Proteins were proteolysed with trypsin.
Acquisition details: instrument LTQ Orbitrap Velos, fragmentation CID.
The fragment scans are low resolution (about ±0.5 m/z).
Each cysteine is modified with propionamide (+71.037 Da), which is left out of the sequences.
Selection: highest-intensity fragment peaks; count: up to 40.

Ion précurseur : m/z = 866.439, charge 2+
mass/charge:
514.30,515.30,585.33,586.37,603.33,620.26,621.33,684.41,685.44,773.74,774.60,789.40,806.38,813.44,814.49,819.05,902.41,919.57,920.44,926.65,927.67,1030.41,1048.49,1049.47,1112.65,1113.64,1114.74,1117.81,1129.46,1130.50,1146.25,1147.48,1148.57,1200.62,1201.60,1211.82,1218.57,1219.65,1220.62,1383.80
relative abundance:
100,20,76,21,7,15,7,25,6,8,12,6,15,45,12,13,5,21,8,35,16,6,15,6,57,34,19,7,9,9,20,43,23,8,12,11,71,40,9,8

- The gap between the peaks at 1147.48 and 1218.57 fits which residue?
  A difference of 71.09 is observed; it matches alanine (A), residue mass 71.04.

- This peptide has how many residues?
  It has 15 residues.

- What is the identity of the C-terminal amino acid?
  Arginine, i.e. R.

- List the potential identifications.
  GQYGDVWLEVAPLER (confidence 0.99)

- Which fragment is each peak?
  514.30 -> y4, 515.30 -> y4 isotope, 585.33 -> y5, 586.37 -> y5 isotope, 603.33 -> b6-NH3, 620.26 -> b6, 621.33 -> b6 isotope, 684.41 -> y6, 685.44 -> y6 isotope, 789.40 -> b7-NH3, 806.38 -> b7, 813.44 -> y7, 814.49 -> y7 isotope, 902.41 -> b8-NH3, 919.57 -> b8, 920.44 -> b8 isotope, 926.65 -> y8, 927.67 -> y8 isotope, 1030.41 -> b9-H2O, 1048.49 -> b9, 1049.47 -> b9 isotope, 1112.65 -> y9, 1113.64 -> y9 isotope, 1129.46 -> b10-H2O, 1147.48 -> b10, 1148.57 -> b10 isotope, 1200.62 -> b11-H2O, 1201.60 -> b11-NH3, 1211.82 -> y10, 1218.57 -> b11, 1219.65 -> b11 isotope, 1383.80 -> y12

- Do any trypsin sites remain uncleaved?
  Zero.

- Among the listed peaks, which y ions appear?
  y4, y5, y6, y7, y8, y9, y10 and y12.